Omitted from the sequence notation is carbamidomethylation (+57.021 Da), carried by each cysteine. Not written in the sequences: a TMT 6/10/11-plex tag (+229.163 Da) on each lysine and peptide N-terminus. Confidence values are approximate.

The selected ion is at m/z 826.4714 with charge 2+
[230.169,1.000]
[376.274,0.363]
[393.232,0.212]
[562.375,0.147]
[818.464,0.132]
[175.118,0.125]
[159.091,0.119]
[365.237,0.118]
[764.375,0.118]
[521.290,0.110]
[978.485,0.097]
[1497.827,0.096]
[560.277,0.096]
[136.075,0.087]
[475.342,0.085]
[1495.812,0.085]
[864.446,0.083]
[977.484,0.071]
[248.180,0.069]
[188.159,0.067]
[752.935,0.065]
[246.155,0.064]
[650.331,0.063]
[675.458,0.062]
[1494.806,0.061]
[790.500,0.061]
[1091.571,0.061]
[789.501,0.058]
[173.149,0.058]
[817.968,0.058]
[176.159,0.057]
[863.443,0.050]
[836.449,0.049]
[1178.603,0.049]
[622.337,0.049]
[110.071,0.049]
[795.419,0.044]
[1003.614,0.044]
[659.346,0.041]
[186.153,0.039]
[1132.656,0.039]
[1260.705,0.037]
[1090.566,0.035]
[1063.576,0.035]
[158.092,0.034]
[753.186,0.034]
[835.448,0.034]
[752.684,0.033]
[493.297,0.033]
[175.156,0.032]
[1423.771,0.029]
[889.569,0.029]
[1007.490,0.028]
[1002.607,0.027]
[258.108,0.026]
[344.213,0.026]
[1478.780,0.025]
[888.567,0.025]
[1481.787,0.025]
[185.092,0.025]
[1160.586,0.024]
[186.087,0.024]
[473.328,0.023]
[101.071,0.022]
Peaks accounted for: 101.07 is imm(Q), 136.08 is imm(Y), 230.17 is cleaved tag, 365.24 is a1, 376.27 is y1, 393.23 is b1, 475.34 is y2, 493.30 is a2, 521.29 is b2, 562.38 is y3, 622.34 is a3, 650.33 is b3, 675.46 is y4, 764.38 is b4, 789.50 is y5, 835.45 is a5, 863.44 is b5, 888.57 is y6, 889.57 is y6 M+1, 977.48 is b6, 1002.61 is y7, 1090.57 is b7
Rank 1: YQENVNLSVK [0.99]
Modifications: only the fixed ones
Elemental formula: C68[13C]8H124N16[15N]2O22
Calculated mass: 1650.9347 Da
Backbone bonds with an ion: 9 of 9
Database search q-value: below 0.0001
Measured neutral mass: 1650.928 Da

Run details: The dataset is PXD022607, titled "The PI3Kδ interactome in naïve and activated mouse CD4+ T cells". Source species: Mus musculus. Experimental condition: material: CD4+ T cell blasts; extract: streptavidin affinity purification; mixed: p110δ-AviTag vs control pull-down, unstimulated vs TCR-stimulated. Proteolysis was carried out with trypsin. The spectra come from Q Exactive Plus, and fragmentation was by HCD.